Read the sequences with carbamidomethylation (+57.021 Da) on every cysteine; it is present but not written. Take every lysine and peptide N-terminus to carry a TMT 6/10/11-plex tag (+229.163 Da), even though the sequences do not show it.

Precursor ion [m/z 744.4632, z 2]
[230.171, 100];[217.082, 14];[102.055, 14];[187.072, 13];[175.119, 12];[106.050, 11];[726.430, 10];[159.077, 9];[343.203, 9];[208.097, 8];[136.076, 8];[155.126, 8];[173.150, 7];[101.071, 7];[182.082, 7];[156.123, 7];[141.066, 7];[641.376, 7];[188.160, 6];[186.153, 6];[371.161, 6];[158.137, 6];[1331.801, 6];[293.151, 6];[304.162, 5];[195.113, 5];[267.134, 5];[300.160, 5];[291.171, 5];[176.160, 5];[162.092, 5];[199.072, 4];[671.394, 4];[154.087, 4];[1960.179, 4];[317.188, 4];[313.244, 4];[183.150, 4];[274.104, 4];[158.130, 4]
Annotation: 230.171 -> tag ion, 102.055 -> immonium E, 175.119 -> y1, 304.162 -> y2
Interpretation: LKLLEEER
ID confidence: highly likely
Mods: only the fixed ones
Chemical formula: C61[13C]8H120N14[15N]2O19
Calculated mass: 1486.9125 Da
Mass error: -0.4 ppm
Explained intensity: 36%
Cleavages seen: 2 of 7
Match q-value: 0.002
From protein: ATP-binding cassette sub-family F member 1 (ABCF1, Q8NE71)
Location: 388-395
Precursor neutral mass: 1486.912 Da
Residues whose order the peaks leave open: L1-E6

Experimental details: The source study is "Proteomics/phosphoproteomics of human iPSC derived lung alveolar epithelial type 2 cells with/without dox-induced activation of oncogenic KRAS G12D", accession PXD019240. Sample from Homo sapiens. Sample conditions: strain: iPSC line with NKX2-1 GFP and SFTPC tdTomato reporters; material: iPSC-derived alveolar epithelial type 2 cells; genotype: doxycycline-inducible KRAS G12D in AAVS1; extract: whole proteome; tmt mix: doxycycline vs vehicle. Protease used: trypsin. Mass spectrometer used: Q Exactive HF-X. Fragment peaks have been charge-reduced to 1+ wherever their charge could be determined.